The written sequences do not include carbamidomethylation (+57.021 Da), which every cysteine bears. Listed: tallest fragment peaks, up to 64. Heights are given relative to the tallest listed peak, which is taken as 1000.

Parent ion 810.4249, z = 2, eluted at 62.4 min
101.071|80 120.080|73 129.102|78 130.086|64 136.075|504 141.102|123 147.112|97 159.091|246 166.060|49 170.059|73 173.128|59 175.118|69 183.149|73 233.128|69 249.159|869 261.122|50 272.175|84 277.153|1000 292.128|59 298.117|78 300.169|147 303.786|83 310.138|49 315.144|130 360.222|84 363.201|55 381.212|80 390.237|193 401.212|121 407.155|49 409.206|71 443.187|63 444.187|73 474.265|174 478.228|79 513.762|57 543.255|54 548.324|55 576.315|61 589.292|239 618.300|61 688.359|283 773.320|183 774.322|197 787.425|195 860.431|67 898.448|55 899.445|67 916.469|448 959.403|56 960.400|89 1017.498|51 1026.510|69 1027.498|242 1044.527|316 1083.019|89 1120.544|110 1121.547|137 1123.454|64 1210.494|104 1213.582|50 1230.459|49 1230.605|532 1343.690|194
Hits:
  YIIWQEVVDNNVK: near certain
PTMs: none
Intensity explained: 72%
Bonds covered: 10 of 12
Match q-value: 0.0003
Source protein: Beta-hexosaminidase (LOC116287940, A0A6P8HD84)
Peptide ends: one end was not made by the enzyme
Fragment matches:
101.071|80[Imm-Q] 120.080|73[?] 129.102|78[y(1)-H2O+] 130.086|64[y(1)-NH3+] 136.075|504[Imm-Y] 141.102|123[?] 147.112|97[y(1)+] 159.091|246[Imm-W] 166.060|49[?] 170.059|73[?] 173.128|59[?] 175.118|69[?] 183.149|73[?] 233.128|69[?] 249.159|869[a(2)+] 261.122|50[?] 272.175|84[int(IW-CO)] 277.153|1000[b(2)+] 292.128|59[?] 298.117|78[?] 300.169|147[int(IW)] 303.786|83[?] 310.138|49[?] 315.144|130[int(WQ)] 360.222|84[y(3)+] 363.201|55[?] 381.212|80[?] 390.237|193[b(3)+] 401.212|121[?] 407.155|49[?] 409.206|71[?] 443.187|63[int(VDNN)] 444.187|73[int(WQE)] 474.265|174[y(4)+] 478.228|79[?] 513.762|57[y(9)-H2O++] 543.255|54[int(WQEV)] 548.324|55[a(4)+] 576.315|61[b(4)+] 589.292|239[y(5)+] 618.300|61[?] 688.359|283[y(6)+] 773.320|183[?] 774.322|197[?] 787.425|195[y(7)+] 860.431|67[?] 898.448|55[?] 899.445|67[y(8)-NH3+] 916.469|448[y(8)+] 959.403|56[?] 960.400|89[?] 1017.498|51[?] 1026.510|69[y(9)-H2O+] 1027.498|242[y(9)-NH3+] 1044.527|316[y(9)+] 1083.019|89[?] 1120.544|110[?] 1121.547|137[?] 1123.454|64[?] 1210.494|104[?] 1213.582|50[y(10)-NH3+] 1230.459|49[?] 1230.605|532[y(10)+] 1343.690|194[y(11)+]

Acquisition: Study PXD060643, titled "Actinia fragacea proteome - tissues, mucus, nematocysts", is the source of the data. The sample originates from Actinia fragacea. The sample: extract: SDT buffer protein extract, trypsin digest. Peptides were produced with trypsin as the protease. Instrument: Q Exactive HF, HCD.